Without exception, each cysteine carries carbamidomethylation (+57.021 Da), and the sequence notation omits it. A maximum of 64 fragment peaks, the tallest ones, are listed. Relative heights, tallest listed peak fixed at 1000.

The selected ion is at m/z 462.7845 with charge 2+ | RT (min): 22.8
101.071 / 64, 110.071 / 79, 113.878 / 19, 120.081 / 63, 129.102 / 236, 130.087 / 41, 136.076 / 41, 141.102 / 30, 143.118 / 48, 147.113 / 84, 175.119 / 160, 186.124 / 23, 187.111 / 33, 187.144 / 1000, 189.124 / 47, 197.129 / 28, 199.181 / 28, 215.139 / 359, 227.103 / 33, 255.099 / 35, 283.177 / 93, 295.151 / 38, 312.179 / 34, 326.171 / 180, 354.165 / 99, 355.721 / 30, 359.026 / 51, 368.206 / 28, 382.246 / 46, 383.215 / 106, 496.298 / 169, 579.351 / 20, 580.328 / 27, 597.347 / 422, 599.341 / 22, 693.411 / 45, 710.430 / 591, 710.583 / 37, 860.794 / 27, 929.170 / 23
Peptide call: TIITIAHR
P(correct): 0.98
Runners-up: -
Mods: none
Chemical formula: C41H73N13O11
Bond coverage: 6 of 7
Stretches of unproven order: T1-I2
Interpreted peaks: imm. H at 110.071, y1 at 175.119, a2 at 187.144, b2-H2O at 197.129, b2 at 215.139, y2-NH3 at 295.151, y2 at 312.179, y6++ at 355.721, y3 at 383.215, y4 at 496.298, y5 at 597.347, y6 at 710.430

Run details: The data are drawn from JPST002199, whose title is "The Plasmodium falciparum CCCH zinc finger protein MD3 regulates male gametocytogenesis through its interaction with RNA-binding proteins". Conditions of this sample: organism: Plasmodium falciparum. The peptides come from proteins digested with trypsin. The fragments were produced by HCD.